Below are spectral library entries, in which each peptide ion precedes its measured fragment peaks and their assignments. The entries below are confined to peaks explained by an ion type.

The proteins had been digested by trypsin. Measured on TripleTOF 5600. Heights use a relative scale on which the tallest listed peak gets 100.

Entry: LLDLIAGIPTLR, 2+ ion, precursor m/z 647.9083
656.405	100 y6
342.203	94 b3
727.439	88 y7
840.526	80 y8
1294.807	79 p
486.295	65 y4
455.280	39 b4
1068.626	38 y10
809.506	31 b8
568.363	30 b5
469.275	29 y4-17
227.176	28 b2
639.410	23 b6
199.178	20 a2
599.395	18 y5
229.115	16 int LD
526.310	14 y10-17^2+
540.372	13 a5
696.433	12 b7
175.117	9 y1
Confidence: 99%